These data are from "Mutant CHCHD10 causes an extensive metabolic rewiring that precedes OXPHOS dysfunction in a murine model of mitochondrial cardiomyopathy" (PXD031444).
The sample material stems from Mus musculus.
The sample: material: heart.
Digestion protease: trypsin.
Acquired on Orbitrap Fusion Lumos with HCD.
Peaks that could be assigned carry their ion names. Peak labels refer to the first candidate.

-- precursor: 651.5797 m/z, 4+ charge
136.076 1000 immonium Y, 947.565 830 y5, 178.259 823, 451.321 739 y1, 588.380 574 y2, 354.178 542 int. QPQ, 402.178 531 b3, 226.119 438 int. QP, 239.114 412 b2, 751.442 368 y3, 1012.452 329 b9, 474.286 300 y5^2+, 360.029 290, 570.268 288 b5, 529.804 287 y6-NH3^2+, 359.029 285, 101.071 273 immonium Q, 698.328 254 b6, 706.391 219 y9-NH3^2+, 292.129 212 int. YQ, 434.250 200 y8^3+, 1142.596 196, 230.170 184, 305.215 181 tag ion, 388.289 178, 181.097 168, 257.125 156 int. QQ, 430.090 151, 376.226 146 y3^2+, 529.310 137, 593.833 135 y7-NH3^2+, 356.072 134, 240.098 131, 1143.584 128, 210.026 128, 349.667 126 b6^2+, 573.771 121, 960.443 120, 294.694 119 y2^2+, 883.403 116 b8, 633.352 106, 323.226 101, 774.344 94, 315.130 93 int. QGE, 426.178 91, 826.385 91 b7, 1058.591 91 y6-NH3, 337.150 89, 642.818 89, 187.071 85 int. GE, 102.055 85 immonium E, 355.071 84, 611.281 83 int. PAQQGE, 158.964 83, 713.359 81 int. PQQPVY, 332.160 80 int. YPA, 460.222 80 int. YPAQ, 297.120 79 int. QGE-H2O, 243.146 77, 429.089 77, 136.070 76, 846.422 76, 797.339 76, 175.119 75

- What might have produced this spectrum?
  {"THYPAQQGEYQPQQPVYHK(tmtpro)": 0.99}

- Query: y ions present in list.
  y1, y2, y3, y5 and y8.

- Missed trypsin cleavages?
  No missed sites.

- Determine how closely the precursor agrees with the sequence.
  The calculated m/z equals 651.5795; accordingly, the error equals +0.3 ppm.

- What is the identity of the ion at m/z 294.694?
  m/z 294.694 is identified as y2^2+, representing the last 2 residues (HK), charge 2+.